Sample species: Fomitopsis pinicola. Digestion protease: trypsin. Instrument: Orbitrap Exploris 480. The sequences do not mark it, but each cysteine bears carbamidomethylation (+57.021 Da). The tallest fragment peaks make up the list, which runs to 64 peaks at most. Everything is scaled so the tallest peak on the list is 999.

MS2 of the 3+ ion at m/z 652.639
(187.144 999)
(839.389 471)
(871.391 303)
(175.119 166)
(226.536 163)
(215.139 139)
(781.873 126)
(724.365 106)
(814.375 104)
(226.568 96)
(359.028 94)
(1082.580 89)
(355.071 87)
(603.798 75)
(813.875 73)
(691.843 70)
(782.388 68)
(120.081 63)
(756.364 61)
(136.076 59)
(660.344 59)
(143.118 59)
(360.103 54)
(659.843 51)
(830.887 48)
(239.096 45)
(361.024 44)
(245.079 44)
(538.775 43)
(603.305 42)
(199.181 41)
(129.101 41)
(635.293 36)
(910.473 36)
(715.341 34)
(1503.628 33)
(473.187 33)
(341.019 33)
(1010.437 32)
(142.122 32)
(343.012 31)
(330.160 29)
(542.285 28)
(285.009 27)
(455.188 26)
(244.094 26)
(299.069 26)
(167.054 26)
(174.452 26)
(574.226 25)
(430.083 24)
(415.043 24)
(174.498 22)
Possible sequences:
#1 TIDDEIEITEGM(ox)RFDR: 90%
Molecular formula: C81H130N22O32S | Theoretical neutral mass: 1954.8942 Da | Matched intensity: 66% | Bonds covered: 6 of 15 | Order not fixed by the main ion series: T1-I2, E7-D15
Peak annotations: imm F at 120.081 | y1 at 175.119 | a2 at 187.144 | b2 at 215.139 | internal DE at 245.079 | b3 at 330.160 | internal DDE at 360.103 | internal IDDE at 473.187 | b5 at 574.226 | y10²⁺ at 635.293 | y11-CH4SO²⁺ at 659.843 | y11-CH4SO²⁺ 13C at 660.344 | y11²⁺ at 691.843 | y12-CH4SO²⁺ at 724.365 | y12²⁺ at 756.364 | y13-CH4SO²⁺ at 781.873 | y13²⁺ at 813.875 | y13²⁺ 13C at 814.375 | y14-CH4SO²⁺ at 839.389 | y14²⁺ at 871.391 | y8-NH3 at 1010.437